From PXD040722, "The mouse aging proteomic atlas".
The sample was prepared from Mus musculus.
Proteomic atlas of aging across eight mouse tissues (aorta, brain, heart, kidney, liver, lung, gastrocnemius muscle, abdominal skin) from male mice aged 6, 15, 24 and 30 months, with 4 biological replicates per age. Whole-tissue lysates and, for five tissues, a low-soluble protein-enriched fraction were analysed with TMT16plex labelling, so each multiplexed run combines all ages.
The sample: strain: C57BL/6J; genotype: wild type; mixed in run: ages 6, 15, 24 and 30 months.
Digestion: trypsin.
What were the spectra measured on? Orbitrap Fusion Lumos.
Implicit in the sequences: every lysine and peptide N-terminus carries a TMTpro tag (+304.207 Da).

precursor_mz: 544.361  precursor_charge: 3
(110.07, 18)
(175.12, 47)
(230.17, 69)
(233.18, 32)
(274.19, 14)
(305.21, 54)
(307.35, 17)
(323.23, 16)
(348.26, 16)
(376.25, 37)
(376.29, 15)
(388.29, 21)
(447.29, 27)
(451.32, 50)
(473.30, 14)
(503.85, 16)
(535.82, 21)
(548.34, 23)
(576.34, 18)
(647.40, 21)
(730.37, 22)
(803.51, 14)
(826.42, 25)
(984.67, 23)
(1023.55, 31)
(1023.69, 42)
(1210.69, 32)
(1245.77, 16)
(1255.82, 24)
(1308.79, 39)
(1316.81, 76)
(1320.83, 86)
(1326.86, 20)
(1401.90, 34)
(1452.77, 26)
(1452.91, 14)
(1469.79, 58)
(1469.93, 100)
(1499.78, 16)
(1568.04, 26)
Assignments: 451.32: y1, 984.67: y3, 1255.82: y6, 376.25: b1, 447.29: b2, 548.34: b3, 647.40: b4, 348.26: a1, 305.21: tag ion
Ranking:
* AATVTKK [0.98]
Modified residues: only the fixed ones
Formula: C55[13C]21H134N12[15N]6O19
From protein: Chromodomain-helicase-DNA-binding protein 4 (Chd4, Q6PDQ2)
Protein positions: 1721-1727
Taxon: Mus musculus
Measured neutral mass: 1630.061 Da
Order not shown by the fragments: T5-K6